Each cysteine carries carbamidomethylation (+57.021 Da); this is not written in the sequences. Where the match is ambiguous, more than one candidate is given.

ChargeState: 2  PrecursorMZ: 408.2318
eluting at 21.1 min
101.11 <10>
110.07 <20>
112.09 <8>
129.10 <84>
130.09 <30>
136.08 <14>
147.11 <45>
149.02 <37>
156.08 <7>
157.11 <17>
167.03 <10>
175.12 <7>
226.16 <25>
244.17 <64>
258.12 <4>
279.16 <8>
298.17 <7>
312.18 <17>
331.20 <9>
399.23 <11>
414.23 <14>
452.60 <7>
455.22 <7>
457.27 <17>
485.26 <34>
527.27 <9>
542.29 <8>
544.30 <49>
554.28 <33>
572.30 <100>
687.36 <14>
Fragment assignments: 147.11: y1 +K | 244.17: y2 +P | 331.20: y3 +S | 414.23: b3 +RWA | 485.26: b4 +A | 572.30: b5 +S | 129.10: y1-H2O | 130.09: y1-NH3 | 226.16: y2-H2O | 554.28: b5-H2O | 457.27: a4 | 544.30: a5 | 399.23: p-H2O^2 | 258.12: int. WA | 101.11: imm K | 112.09: imm R-NH3
Best candidate: RWAASPK
P(correct): 0.99
Modified residues: none; Chemical formula: C37H58N12O9; Error: +5.0 ppm; Explained intensity: 74%; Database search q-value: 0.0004; Observed mass: 814.449 Da

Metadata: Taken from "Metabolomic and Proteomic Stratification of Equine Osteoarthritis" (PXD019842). Sample source (organism): Equus caballus. Proteolysis: trypsin. The peptides were measured on Q Exactive.